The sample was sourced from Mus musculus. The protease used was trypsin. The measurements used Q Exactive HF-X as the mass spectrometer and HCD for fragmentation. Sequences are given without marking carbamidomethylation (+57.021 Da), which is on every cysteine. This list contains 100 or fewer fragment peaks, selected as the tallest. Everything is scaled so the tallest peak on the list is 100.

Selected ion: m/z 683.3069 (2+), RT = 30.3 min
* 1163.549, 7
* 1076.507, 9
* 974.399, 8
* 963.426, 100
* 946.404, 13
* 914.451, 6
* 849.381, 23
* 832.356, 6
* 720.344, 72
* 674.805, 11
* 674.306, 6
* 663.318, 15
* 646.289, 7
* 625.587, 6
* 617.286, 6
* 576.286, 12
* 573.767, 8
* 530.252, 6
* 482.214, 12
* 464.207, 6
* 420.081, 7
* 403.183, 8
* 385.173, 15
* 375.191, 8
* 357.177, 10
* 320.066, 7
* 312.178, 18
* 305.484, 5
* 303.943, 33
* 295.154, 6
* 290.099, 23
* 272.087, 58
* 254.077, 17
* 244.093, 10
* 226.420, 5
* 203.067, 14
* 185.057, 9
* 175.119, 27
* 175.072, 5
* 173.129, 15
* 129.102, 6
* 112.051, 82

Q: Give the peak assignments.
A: 175.119 y_1 +R, 312.178 y_2 +H, 576.286 y_4 +TY, 663.318 y_5 +S, 720.344 y_6 +G, 849.381 y_7 +E, 963.426 y_8 +N, 482.214 y_8²⁺, 1076.507 y_9 +I, 1163.549 y_10 +S, 203.067 b_2 +N(+0.98)S, 290.099 b_3 +S, 403.183 b_4 +I, 295.154 y_2-NH3, 646.289 y_5-NH3, 832.356 y_7-NH3, 946.404 y_8-NH3, 530.252 y_9-NH3²⁺, 573.767 y_10-NH3²⁺, 617.286 y_11-NH3²⁺, 185.057 b_2-H2O, 272.087 b_3-H2O, 385.173 b_4-H2O, 175.072 a_2, 674.306 p-H2O²⁺, 244.093 internal NE, 357.177 internal INE

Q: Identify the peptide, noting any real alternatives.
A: N(+0.98)SSINEGSTYHR 98%

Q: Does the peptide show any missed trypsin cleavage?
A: Zero missed sites.

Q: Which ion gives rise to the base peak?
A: The identity of the m/z 963.426 peak is y_8: the last 8 residues (NEGSTYHR), charge 1+.

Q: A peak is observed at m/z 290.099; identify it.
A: Ion b_3 is the peak at m/z 290.099: the first 3 residues (NSS), charge 1+.

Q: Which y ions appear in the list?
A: y1, y2, y4, y5, y6, y7, y8, y9 and y10.